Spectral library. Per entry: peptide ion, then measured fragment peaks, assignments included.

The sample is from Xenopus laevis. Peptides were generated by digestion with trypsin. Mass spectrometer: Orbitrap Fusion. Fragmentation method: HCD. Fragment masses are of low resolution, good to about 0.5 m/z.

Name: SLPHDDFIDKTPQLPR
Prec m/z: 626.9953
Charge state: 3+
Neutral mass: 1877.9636
#M/Z, rel_int, assignment
129.0, 0.277, 
147.2, 0.081, 
166.0, 0.123, 
173.1, 0.740, a2
175.1, 0.093, y1
185.1, 0.082, 
201.2, 0.117, b2
223.1, 0.190, 
226.0, 0.128, 
227.2, 0.127, 
235.1, 0.323, 
251.1, 0.206, 
305.7, 0.498, y5^2
346.2, 0.091, 
347.1, 0.103, 
364.2, 0.071, 
368.0, 0.084, 
385.2, 0.089, y3
455.7, 0.068, 
465.2, 0.101, 
477.4, 0.073, 
478.1, 0.065, y8^2
486.6, 0.081, 
496.1, 0.052, 
504.2, 0.201, 
513.2, 0.149, y4
527.9, 0.154, y13^3
535.3, 0.104, 
554.3, 0.139, 
560.3, 0.496, y14^3
610.3, 1.000, y5
611.3, 0.335, y5 13C
612.2, 0.143, 
665.3, 0.101, b6 or y11^2
702.3, 0.118, 
711.3, 0.296, y6
712.3, 0.104, y6 13C
723.0, 0.168, y12^2
725.2, 0.120, 
791.5, 0.263, y13^2
812.3, 0.083, b7
815.4, 0.185, 
830.7, 0.096, 
833.4, 0.102, 
839.6, 0.393, 
840.4, 0.548, y14^2
904.3, 0.074, 
905.4, 0.043, 
918.5, 0.046, 
954.4, 0.196, y8
955.4, 0.082, y8 13C
968.4, 0.089, 
1024.5, 0.035, 
1033.4, 0.054, 
1034.5, 0.034, 
1040.4, 0.063, b9
1068.5, 0.039, 
1069.3, 0.037, 
1214.6, 0.030, y10
1215.6, 0.034, 
1233.6, 0.032, 
1290.6, 0.080, 
1291.6, 0.037, 
1444.6, 0.058, y12
Confidence in the match: 99%

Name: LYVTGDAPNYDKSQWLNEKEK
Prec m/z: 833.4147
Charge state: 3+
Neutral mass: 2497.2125
#M/Z, rel_int, assignment
129.0, 0.387, y1-18
130.1, 0.196, 
136.0, 0.529, immonium Y
147.2, 0.098, y1
173.2, 0.115, 
175.1, 0.109, 
235.2, 0.174, 
244.1, 0.210, 
249.1, 1.000, a2
272.2, 0.163, 
277.1, 0.664, b2
278.1, 0.212, 
303.0, 0.083, 
345.1, 0.103, 
355.1, 0.131, 
357.1, 0.218, 
363.0, 0.089, 
394.7, 0.087, 
401.2, 0.112, 
404.1, 0.105, y3
414.2, 0.122, 
419.2, 0.150, 
491.3, 0.129, 
504.1, 0.134, 
569.2, 0.084, 
576.1, 0.151, 
582.0, 0.101, 
617.3, 0.086, y15^3
639.6, 0.153, 
648.2, 0.089, 
659.5, 0.105, 
733.5, 0.137, 
750.0, 0.167, 
775.4, 0.137, y12-18^2
776.5, 0.208, 
784.4, 0.223, y12^2
799.4, 0.141, b8-18
812.3, 0.324, 
824.6, 0.245, 
890.1, 0.678, y14^2
925.5, 0.301, y15^2
926.3, 0.425, b16^2
948.5, 0.136, 
983.4, 0.138, b17^2 or y16^2
992.3, 0.208, 
993.4, 0.138, 
1001.3, 0.143, 
1011.6, 0.294, y17^2
1012.4, 0.302, 
1039.8, 0.166, 
1062.0, 0.832, y18^2
1062.9, 0.715, 
1102.8, 0.134, 
1111.6, 0.474, y19^2
1112.5, 0.450, 
1136.4, 0.737, 
1161.6, 0.114, y9
1194.2, 0.116, 
1231.2, 0.092, 
1249.5, 0.119, 
1250.5, 0.196, 
1332.6, 0.089, 
1467.5, 0.100, 
1780.7, 0.089, 
Confidence in the match: 99%